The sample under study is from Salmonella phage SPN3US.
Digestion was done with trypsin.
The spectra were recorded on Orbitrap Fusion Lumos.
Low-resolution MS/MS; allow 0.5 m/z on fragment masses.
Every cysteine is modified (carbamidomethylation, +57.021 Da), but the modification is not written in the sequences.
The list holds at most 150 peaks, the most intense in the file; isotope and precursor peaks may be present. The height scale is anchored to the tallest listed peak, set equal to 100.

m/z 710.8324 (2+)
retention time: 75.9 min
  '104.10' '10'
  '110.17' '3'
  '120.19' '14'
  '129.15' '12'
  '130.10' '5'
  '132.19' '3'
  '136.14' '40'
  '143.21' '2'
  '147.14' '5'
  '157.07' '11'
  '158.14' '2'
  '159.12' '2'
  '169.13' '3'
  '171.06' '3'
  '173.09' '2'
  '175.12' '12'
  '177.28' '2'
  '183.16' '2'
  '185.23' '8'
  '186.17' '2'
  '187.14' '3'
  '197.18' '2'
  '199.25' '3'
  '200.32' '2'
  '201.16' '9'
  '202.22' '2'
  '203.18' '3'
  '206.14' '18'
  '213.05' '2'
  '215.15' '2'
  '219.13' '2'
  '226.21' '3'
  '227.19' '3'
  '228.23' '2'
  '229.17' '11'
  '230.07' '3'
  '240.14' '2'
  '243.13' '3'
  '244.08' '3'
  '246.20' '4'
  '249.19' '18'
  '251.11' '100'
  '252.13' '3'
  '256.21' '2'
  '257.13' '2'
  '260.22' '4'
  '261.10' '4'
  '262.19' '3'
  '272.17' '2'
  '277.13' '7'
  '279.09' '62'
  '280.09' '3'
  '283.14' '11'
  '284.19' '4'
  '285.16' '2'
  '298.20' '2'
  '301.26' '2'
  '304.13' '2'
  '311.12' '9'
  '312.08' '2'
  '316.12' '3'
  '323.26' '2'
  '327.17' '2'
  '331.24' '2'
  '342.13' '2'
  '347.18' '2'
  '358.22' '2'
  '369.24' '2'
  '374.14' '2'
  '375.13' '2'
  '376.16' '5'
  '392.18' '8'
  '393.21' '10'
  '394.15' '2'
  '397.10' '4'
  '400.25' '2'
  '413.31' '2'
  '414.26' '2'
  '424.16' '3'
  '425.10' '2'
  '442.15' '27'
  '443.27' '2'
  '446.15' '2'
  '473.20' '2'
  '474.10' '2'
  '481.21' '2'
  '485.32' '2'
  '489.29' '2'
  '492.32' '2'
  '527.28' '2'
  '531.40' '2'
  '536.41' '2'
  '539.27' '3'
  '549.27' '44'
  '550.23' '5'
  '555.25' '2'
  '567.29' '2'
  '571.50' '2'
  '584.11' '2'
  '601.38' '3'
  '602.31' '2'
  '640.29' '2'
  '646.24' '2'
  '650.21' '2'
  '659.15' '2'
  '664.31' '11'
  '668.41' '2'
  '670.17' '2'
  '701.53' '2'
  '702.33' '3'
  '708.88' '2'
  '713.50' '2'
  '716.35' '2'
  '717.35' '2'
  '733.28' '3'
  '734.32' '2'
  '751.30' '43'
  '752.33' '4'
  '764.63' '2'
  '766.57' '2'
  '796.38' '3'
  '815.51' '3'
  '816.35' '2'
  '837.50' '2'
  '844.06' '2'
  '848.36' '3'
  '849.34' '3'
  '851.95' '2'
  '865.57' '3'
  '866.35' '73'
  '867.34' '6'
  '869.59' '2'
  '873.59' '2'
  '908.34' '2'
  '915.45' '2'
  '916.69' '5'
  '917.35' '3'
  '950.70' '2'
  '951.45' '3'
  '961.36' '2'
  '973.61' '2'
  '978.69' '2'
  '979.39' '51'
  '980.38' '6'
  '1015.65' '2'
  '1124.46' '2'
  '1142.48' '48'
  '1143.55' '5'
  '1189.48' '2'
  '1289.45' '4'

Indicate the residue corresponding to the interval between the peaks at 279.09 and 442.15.
The spacing of 163.06 matches tyrosine (Y), whose residue mass is 163.06.

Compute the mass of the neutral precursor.
1419.650 Da, where the mass equals 2 times (m/z − 1.00728).

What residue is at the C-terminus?
Residue: arginine (R).

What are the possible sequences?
{"MFYLDSDGVFAR": 0.99}

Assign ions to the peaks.
251.11 a2
866.35 y8
279.09 b2
979.39 y9
1142.48 y10
549.27 y5
751.30 y7
136.14 Y immonium
442.15 b3
120.19 F immonium
175.12 y1
229.17 y2-NH3
157.07 y1-H2O
664.31 y6
393.21 y3
980.38 y9 isotope
867.34 y8 isotope
1143.55 y10 isotope
550.23 y5 isotope
261.10 b2-H2O
752.33 y7 isotope
246.20 y2
424.16 b3-H2O
848.36 y8-H2O
733.28 y7-H2O
375.13 y3-H2O
492.32 y4
555.25 b4
443.27 b3 isotope
961.36 y9-H2O
394.15 y3 isotope

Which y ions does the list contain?
y1, y2, y3, y4, y5, y6, y7, y8, y9 and y10.

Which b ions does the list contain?
b2, b3 and b4.

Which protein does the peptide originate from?
5' nucleotidase, deoxy (Pyrimidine), cytosolic type C protein (NT5C) (SPN3US_0248, G5DEZ1), residues 1 to 12.

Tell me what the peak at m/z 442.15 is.
m/z: 442.15 | Ion: b3 | Description: the first 3 residues (MFY), charge 1+